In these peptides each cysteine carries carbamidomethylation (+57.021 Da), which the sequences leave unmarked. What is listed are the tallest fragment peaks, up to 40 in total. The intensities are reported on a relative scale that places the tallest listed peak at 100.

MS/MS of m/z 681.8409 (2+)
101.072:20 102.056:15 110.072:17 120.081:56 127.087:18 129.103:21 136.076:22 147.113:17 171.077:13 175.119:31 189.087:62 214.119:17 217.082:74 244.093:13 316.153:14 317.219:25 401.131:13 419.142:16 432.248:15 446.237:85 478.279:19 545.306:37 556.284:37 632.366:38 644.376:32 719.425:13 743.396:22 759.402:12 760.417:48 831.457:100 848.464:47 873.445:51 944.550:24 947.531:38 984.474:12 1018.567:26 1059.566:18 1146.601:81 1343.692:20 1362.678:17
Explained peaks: 101.072 = imm Q | 102.056 = imm E | 129.103 = y1-18 | 147.113 = y1 | 189.087 = a2 | 217.082 = b2 | 316.153 = SDL internal | 317.219 = y3 | 401.131 = b4-18 | 419.142 = b4 | 432.248 = y4 | 632.366 = y6 | 743.396 = y7-17 | 760.417 = y7 | 831.457 = y8 | 944.550 = y9 | 1059.566 = y10 | 1146.601 = y11 | 1362.678 = precursor
Match: SESDLAQSLDGLK (secure)
Precursor error: -0.1 ppm
Protein: CinA-like protein (HWQ14_12235, A0A7H8UF18)
Protein's organism: Enterobacter cloacae
Observed mass: 1361.667 Da
Order not fixed by the main ion series: S1-E2, S8-L9, G11-L12

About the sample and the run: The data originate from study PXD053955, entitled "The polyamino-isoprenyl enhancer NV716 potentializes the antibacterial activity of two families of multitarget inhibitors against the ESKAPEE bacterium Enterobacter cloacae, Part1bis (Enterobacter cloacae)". Species: Enterobacter cloacae. Sample conditions: strain: ATCC 23355; material: cell lysate; extract: streptavidin enrichment of click-labelled proteins. The protein sample was treated with trypsin for digestion. Analysis was carried out on Q Exactive Plus. The software merged each recognised isotope cluster into one peak at charge 1.